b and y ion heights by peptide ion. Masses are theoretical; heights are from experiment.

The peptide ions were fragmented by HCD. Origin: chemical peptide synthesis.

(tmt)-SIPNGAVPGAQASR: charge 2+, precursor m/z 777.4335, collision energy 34
mz[175.1190] = 12 = y1
mz[262.1510] = 2 = y2
mz[317.2022] = 92 = b1
mz[333.1881] = 3 = y3
mz[430.2863] = 100 = b2
mz[461.2467] = 2 = y4
mz[527.3391] = 1 = b3
mz[532.2838] = 2 = y5
mz[562.7940] = 4 = y12++
mz[589.3052] = 2 = y6
mz[619.3360] = 2 = y13++
mz[641.3820] = 5 = b4
mz[686.3580] = 39 = y7
mz[698.4034] = 5 = b5
mz[769.4406] = 31 = b6
mz[785.4265] = 8 = y8
mz[856.4636] = 3 = y9
mz[868.5090] = 29 = b7
mz[913.4850] = 8 = y10
mz[1027.5280] = 6 = y11
mz[1093.6204] = 2 = b10
mz[1124.5807] = 89 = y12
mz[1237.6648] = 5 = y13
mz[1379.7480] = 2 = b13

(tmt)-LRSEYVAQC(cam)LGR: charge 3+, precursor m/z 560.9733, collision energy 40
mz[175.1190] = 56 = y1
mz[232.1404] = 18 = y2
mz[250.1813] = 17 = b2++
mz[293.6974] = 7 = b3++
mz[343.2543] = 11 = b1
mz[345.2245] = 20 = y3
mz[358.2186] = 60 = b4++
mz[439.7503] = 32 = b5++
mz[489.2845] = 41 = b6++
mz[499.3554] = 3 = b2
mz[505.2551] = 39 = y4
mz[524.8030] = 51 = b7++
mz[588.8323] = 51 = b8++
mz[633.3137] = 36 = y5
mz[668.8477] = 12 = b9++
mz[669.8328] = 5 = y11++
mz[704.3508] = 100 = y6
mz[715.4300] = 14 = b4
mz[725.3897] = 3 = b10++
mz[753.9005] = 10 = b11++
mz[803.4193] = 34 = y7
mz[878.4933] = 16 = b5
mz[966.4825] = 24 = y8
mz[977.5618] = 11 = b6
mz[1048.5989] = 17 = b7
mz[1095.5251] = 8 = y9
mz[1176.6575] = 7 = b8
mz[1182.5571] = 16 = y10

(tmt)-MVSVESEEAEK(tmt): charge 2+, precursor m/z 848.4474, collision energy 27
mz[361.2107] = 100 = b1
mz[376.2757] = 78 = y1
mz[460.2791] = 85 = b2
mz[505.3183] = 29 = y2
mz[547.3112] = 47 = b3
mz[576.3555] = 43 = y3
mz[646.3796] = 35 = b4
mz[705.3980] = 26 = y4
mz[775.4221] = 46 = b5
mz[834.4406] = 16 = y5
mz[862.4542] = 13 = b6
mz[921.4727] = 42 = y6
mz[991.4968] = 16 = b7
mz[1050.5153] = 32 = y7
mz[1120.5393] = 20 = b8
mz[1149.5836] = 13 = y8
mz[1191.5764] = 9 = b9
mz[1236.6157] = 33 = y9
mz[1320.6190] = 13 = b10
mz[1335.6841] = 20 = y10

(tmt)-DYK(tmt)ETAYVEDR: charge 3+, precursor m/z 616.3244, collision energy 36
mz[175.1190] = 100 = y1
mz[290.1459] = 59 = y2
mz[345.1971] = 25 = b1
mz[419.1885] = 4 = y3
mz[433.2628] = 8 = b3++
mz[497.7841] = 21 = b4++
mz[508.2605] = 4 = b2
mz[518.2569] = 6 = y4
mz[548.3080] = 23 = b5++
mz[583.8265] = 60 = b6++
mz[665.3582] = 81 = b7++
mz[670.3564] = 6 = y9++
mz[681.3203] = 9 = y5
mz[714.8924] = 29 = b8++
mz[751.8881] = 36 = y10++
mz[779.4137] = 41 = b9++
mz[836.9272] = 64 = b10++
mz[853.4050] = 14 = y7
mz[982.4476] = 8 = y8
mz[1166.6458] = 4 = b6

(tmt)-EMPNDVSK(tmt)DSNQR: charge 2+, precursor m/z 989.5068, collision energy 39
mz[175.1190] = 32 = y1
mz[303.1775] = 6 = y2
mz[359.2128] = 100 = b1
mz[417.2205] = 5 = y3
mz[490.2533] = 54 = b2
mz[504.2525] = 91 = y4
mz[581.8225] = 17 = y8++
mz[619.2794] = 8 = y5
mz[701.3490] = 7 = b4
mz[737.8842] = 10 = b9++
mz[744.8839] = 22 = y11++
mz[810.4041] = 23 = y12++
mz[816.3759] = 45 = b5
mz[902.4510] = 8 = b12++
mz[915.4443] = 6 = b6
mz[1063.5693] = 8 = y7
mz[1162.6378] = 27 = y8
mz[1277.6647] = 6 = y9
mz[1474.7612] = 6 = b9
mz[1488.7604] = 17 = y11

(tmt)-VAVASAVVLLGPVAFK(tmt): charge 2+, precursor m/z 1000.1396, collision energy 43
mz[329.2386] = 69 = b1
mz[376.2757] = 45 = y1
mz[400.2757] = 100 = b2
mz[499.3441] = 63 = b3
mz[523.3442] = 36 = y2
mz[537.3497] = 1 = y8++
mz[570.3813] = 46 = b4
mz[594.3813] = 38 = y3
mz[657.4133] = 45 = b5
mz[693.4497] = 3 = y4
mz[728.4504] = 56 = b6
mz[790.5024] = 22 = y5
mz[827.5188] = 54 = b7
mz[847.5239] = 33 = y6
mz[926.5872] = 33 = b8
mz[960.6080] = 10 = y7
mz[1039.6713] = 10 = b9
mz[1073.6920] = 7 = y8
mz[1152.7554] = 1 = b10
mz[1172.7605] = 4 = y9
mz[1209.7769] = 1 = b11
mz[1271.8289] = 1 = y10
mz[1429.8979] = 1 = y12

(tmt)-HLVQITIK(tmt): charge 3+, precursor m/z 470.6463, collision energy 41
mz[184.1182] = 4 = b1++
mz[240.6602] = 7 = b2++
mz[290.1944] = 5 = b3++
mz[354.2237] = 9 = b4++
mz[367.2291] = 100 = b1
mz[376.2757] = 72 = y1
mz[480.3132] = 85 = b2
mz[489.3598] = 38 = y2
mz[579.3816] = 54 = b3
mz[590.4075] = 46 = y3
mz[703.4915] = 11 = y4
mz[707.4402] = 19 = b4
mz[831.5501] = 2 = y5

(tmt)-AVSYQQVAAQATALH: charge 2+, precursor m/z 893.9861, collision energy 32
mz[156.0768] = 100 = y1
mz[269.1608] = 31 = y2
mz[301.2073] = 13 = b1
mz[340.1979] = 14 = y3
mz[400.2757] = 15 = b2
mz[441.2456] = 13 = y4
mz[487.3078] = 11 = b3
mz[512.2827] = 10 = y5
mz[640.3413] = 3 = y6
mz[650.3711] = 10 = b4
mz[711.3784] = 5 = y7
mz[778.4297] = 16 = b5
mz[782.4155] = 5 = y8
mz[881.4839] = 2 = y9
mz[906.4882] = 28 = b6
mz[1005.5566] = 28 = b7
mz[1076.5938] = 24 = b8
mz[1147.6309] = 21 = b9
mz[1275.6895] = 11 = b10
mz[1346.7266] = 6 = b11
mz[1387.6964] = 2 = y13
mz[1447.7743] = 4 = b12
mz[1486.7649] = 1 = y14
mz[1518.8114] = 4 = b13
mz[1631.8954] = 5 = b14

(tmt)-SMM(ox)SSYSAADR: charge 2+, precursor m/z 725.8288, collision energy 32
mz[175.1190] = 100 = y1
mz[290.1459] = 4 = y2
mz[317.2022] = 18 = b1
mz[361.1830] = 2 = y3
mz[432.2201] = 5 = y4
mz[448.2427] = 7 = b2
mz[519.2521] = 5 = y5
mz[595.2781] = 2 = b3
mz[682.3155] = 11 = y6
mz[769.3475] = 18 = y7
mz[856.3795] = 15 = y8
mz[932.4055] = 7 = b6
mz[1003.4149] = 3 = y9
mz[1019.4376] = 7 = b7
mz[1090.4746] = 7 = b8
mz[1134.4554] = 4 = y10
mz[1276.5387] = 24 = b10

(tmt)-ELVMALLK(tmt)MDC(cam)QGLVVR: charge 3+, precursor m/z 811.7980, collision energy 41
mz[175.1190] = 53 = y1
mz[274.1874] = 10 = y2
mz[359.2128] = 100 = b1
mz[373.2558] = 6 = y3
mz[472.2969] = 78 = b2
mz[486.3398] = 4 = y4
mz[543.3613] = 24 = y5
mz[571.3653] = 68 = b3
mz[671.4199] = 7 = y6
mz[678.9381] = 13 = b8++
mz[702.4058] = 53 = b4
mz[717.8915] = 3 = y10++
mz[744.4583] = 3 = b9++
mz[773.4429] = 49 = b5
mz[774.4336] = 18 = y11++
mz[801.9718] = 12 = b10++
mz[830.9756] = 1 = y12++
mz[831.4506] = 66 = y7
mz[866.4942] = 2 = y13++
mz[881.9871] = 3 = b11++
mz[886.5269] = 26 = b6
mz[932.0144] = 3 = y14++
mz[946.0164] = 3 = b12++
mz[946.4775] = 12 = y8
mz[974.5272] = 8 = b13++
mz[981.5486] = 2 = y15++
mz[999.6110] = 10 = b7
mz[1031.0692] = 1 = b14++
mz[1077.5179] = 14 = y9
mz[1434.7759] = 4 = y10
mz[1547.8599] = 4 = y11
mz[1660.9440] = 2 = y12
mz[1731.9811] = 2 = y13
mz[1863.0216] = 1 = y14

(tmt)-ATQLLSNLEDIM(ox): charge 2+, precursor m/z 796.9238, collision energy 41
mz[166.0532] = 91 = y1
mz[279.1373] = 18 = y2
mz[301.2073] = 15 = b1
mz[402.2550] = 18 = b2
mz[530.3136] = 87 = b3
mz[643.3976] = 100 = b4
mz[756.4817] = 40 = b5
mz[843.5137] = 18 = b6
mz[957.5566] = 24 = b7
mz[1070.6407] = 2 = b8
mz[1314.7102] = 3 = b10

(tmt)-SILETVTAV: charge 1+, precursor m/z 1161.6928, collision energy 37
mz[317.2022] = 74 = b1
mz[430.2863] = 93 = b2
mz[543.3704] = 60 = b3
mz[672.4130] = 100 = b4
mz[773.4606] = 73 = b5
mz[872.5291] = 19 = b6
mz[973.5767] = 8 = b7
mz[1044.6139] = 2 = b8

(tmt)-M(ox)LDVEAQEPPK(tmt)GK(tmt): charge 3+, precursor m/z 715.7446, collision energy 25
mz[376.2757] = 2 = y1
mz[377.2056] = 3 = b1
mz[433.2972] = 3 = y2
mz[444.3076] = 1 = y4++
mz[490.2897] = 2 = b2
mz[492.8340] = 100 = y5++
mz[557.3552] = 4 = y6++
mz[605.3166] = 7 = b3
mz[621.3845] = 2 = y7++
mz[656.9031] = 6 = y8++
mz[704.3850] = 3 = b4
mz[721.4244] = 3 = y9++
mz[770.9586] = 13 = y10++
mz[828.4720] = 3 = y11++
mz[833.4276] = 7 = b5
mz[885.0141] = 5 = y12++
mz[887.6078] = 4 = y4
mz[904.4647] = 4 = b6
mz[984.6606] = 13 = y5
mz[1032.5233] = 2 = b7
mz[1161.5659] = 29 = b8